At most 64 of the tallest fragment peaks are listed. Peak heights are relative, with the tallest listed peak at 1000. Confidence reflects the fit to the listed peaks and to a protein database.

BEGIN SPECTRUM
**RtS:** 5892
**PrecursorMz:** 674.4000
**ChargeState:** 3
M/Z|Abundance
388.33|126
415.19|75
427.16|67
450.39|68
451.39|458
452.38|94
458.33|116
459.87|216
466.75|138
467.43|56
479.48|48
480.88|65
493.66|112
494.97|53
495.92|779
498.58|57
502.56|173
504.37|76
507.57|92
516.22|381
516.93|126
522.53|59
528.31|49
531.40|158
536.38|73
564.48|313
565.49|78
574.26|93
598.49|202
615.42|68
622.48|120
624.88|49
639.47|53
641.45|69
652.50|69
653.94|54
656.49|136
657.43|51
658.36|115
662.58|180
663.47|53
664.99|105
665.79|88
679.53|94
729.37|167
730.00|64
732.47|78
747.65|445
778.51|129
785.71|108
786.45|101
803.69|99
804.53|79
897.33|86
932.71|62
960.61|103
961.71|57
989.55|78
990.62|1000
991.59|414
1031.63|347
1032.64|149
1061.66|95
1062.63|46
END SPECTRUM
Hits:
1. VEGEIK[TMTpro]APDVDIK[TMTpro] - high, 99%
Elemental formula: C78[13C]14H155N17[15N]4O28 | Mass error: +4.0 ppm | Matched intensity: 63% | Cleavages seen: 9 of 12 | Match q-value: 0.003
Ions assigned: y1 = 451.39, y2 = 564.48, y3 = 679.53, y4 = 778.51, y6 = 990.62, y6²⁺ = 495.92, y7 = 1061.66, y7²⁺ = 531.40, y8²⁺ = 747.65, y11²⁺ = 897.33, y11³⁺ = 598.49, b4 = 415.19, b5 = 528.31, b6 = 960.61, b6²⁺ = 480.88, b7 = 1031.63, b7²⁺ = 516.22, b9²⁺ = 622.48, b11²⁺ = 729.37, b7-H2O²⁺ = 507.57, y1 M+1 = 452.38, y2 M+1 = 565.49, y6 M+1 = 991.59, b7 M+1 = 1032.64, y7 M+1 = 1062.63

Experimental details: This sample is of Homo sapiens origin. Recorded for this sample: strain: HEK293A; material: cells; extract: streptavidin pulldown of biotinylated proteins; multiplexed conditions: Galphaq(Q209L)-TurboID, Galphaq(wild type)-TurboID, TurboID-CaaX control. Cleaved with trypsin. Spectra were recorded on Orbitrap Fusion using CID fragmentation. Expect fragment mass errors of up to 0.5 m/z.